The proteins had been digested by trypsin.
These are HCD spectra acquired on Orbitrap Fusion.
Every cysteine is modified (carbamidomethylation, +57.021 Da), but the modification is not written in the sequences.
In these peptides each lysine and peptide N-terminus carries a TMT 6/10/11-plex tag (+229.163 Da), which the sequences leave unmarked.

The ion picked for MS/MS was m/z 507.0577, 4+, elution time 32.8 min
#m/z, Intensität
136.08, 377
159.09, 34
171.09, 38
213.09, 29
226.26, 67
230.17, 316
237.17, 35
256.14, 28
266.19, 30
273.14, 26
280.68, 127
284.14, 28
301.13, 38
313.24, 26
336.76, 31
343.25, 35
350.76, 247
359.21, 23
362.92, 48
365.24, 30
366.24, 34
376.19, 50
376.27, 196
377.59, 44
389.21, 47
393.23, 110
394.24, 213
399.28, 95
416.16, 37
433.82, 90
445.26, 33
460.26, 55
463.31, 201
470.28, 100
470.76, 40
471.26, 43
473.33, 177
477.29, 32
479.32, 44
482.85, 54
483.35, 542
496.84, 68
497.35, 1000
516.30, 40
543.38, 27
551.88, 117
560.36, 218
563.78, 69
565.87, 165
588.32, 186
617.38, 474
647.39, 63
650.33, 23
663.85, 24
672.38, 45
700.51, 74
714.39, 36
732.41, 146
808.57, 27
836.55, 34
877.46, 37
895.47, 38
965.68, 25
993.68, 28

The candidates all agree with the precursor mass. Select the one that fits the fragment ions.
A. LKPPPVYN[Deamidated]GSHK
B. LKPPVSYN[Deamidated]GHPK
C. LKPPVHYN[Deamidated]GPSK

C
Count of matched b and y ions: 5 for A, 9 for B and 16 for C.

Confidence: 99%
Assigned peaks:
136.08,Imm-Y
230.17,whole tag
273.14,int(HY-CO)
280.68,y(3)^2
301.13,int(HY)
343.25,b(1)
350.76,b(2)^2
376.27,y(1)
377.59,b(6)^3
399.28,b(3)^2
416.16,int(HYN[Deamidated])
463.31,y(2)
470.28,b(8)^3
497.35,b(5)^2
560.36,y(3)
565.87,b(6)^2
617.38,y(4)
700.51,b(2)
714.39,y(5)-H2O
732.41,y(5)
877.46,y(6)-H2O
895.47,y(6)
993.68,b(5)